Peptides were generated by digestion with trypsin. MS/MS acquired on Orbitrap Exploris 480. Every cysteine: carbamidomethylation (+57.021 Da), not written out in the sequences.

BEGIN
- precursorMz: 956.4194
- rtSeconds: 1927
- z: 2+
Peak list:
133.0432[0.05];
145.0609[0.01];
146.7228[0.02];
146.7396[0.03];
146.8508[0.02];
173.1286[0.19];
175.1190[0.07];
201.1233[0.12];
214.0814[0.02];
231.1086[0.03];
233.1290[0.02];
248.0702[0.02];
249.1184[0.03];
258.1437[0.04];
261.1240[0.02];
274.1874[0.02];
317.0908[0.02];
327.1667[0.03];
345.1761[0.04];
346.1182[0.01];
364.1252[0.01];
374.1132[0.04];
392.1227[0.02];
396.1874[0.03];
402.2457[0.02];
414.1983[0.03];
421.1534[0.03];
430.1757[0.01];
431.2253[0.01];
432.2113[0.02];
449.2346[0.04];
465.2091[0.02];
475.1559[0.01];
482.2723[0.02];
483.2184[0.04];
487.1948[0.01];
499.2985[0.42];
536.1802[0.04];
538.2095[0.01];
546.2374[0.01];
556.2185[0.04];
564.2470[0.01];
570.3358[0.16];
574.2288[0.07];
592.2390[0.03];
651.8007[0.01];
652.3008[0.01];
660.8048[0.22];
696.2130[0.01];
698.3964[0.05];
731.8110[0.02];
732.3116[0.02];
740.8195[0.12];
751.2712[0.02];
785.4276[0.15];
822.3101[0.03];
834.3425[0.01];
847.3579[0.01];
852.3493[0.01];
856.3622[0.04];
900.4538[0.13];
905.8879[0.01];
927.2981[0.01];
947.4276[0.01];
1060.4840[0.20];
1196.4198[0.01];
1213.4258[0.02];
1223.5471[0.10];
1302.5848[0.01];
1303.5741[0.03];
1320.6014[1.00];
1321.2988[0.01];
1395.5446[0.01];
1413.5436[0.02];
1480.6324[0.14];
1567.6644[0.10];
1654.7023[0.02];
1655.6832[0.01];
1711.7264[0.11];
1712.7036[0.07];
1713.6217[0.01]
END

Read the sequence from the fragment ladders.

Charge 2+ and m/z 956.4194 put the neutral mass of the precursor at 1910.824 Da.

y ions in order from the C-terminus, measured from water plus a proton (19.018):
y1 175.1190: +156.1012 = R
y2 274.1874: +99.0684 = V
y3 402.2457: +128.0583 = Q
y4 499.2985: +97.0528 = P
y5 570.3358: +71.0373 = A
y6 698.3964: +128.0606 = Q
y7 785.4276: +87.0312 = S
y8 900.4538: +115.0262 = D
y9 1060.4840: +160.0302 = C(+57.02)
y10 1223.5471: +163.0631 = Y
y11 1320.6014: +97.0543 = P
y12 1480.6324: +160.0310 = C(+57.02)
y13 1567.6644: +87.0320 = S
y14 1654.7023: +87.0379 = S
y15 1711.7264: +57.0241 = G
Subtract the last y ion from the whole peptide (MH+): 200.11 = possibly L/I + S, or T + V (order not shown)

b ladder, starting at 1.007 for a proton, read from the N-terminus:
b2 201.1233: +200.1160 = possibly L/I + S, or T + V (order not shown)
b3 258.1437: +57.0204 = G
b4 345.1761: +87.0324 = S
b5 432.2113: +87.0352 = S
b6 592.2390: +160.0277 = C(+57.02)
b8 852.3493: +260.1103 = possibly L/I + M(+15.99), or P + Y (order not shown)
b(n) 1413.5436: +561.1943 = an unresolved gap

Reading, N- to C-terminus: <gap 200.1160>GSSCPYCDSQAPQVR (unresolved stretches are given as masses).

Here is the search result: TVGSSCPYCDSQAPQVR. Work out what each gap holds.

TV accounts for the 200.1160 gap (calc. 200.116).
Calculated mass 1910.825 Da; observed 1910.824 Da.

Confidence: 0.99
Marked peaks: y_1+ 175.1190, y_2+ 274.1874, y_3+ 402.2457, y_4+ 499.2985, y_5+ 570.3358, y_6+ 698.3964, y_7+ 785.4276, y_8+ 900.4538, y_9+ 1060.4840, y_10+ 1223.5471, y_11+ 1320.6014, y_11++ 660.8048, y_12+ 1480.6324, y_12++ 740.8195, y_13+ 1567.6644, y_14+ 1654.7023, y_15+ 1711.7264, y_15++ 856.3622, y_16++ 905.8879, b_2+ 201.1233, b_3+ 258.1437, b_4+ 345.1761, b_5+ 432.2113, b_6+ 592.2390, b_8+ 852.3493, b_13+ 1413.5436, y_4-NH3+ 482.2723, y_11-H2O+ 1302.5848, y_11-NH3+ 1303.5741, y_11-H2O++ 651.8007, y_12-H2O++ 731.8110, y_12-NH3++ 732.3116, y_15-H2O++ 847.3579, b_4-H2O+ 327.1667, b_5-H2O+ 414.1983, b_6-H2O+ 574.2288, b_8-H2O+ 834.3425, a_2+ 173.1286, a_6+ 564.2470, int. GS 145.0609, int. PY-CO 233.1290, int. SC 248.0702, int. PY 261.1240, int. GSSC 392.1227, int. CPY 421.1534, int. PYCD 536.1802, int. PYCDSQ 751.2712, Imm-C(cam) 133.0432, y_11-H2O++ iso1 652.3008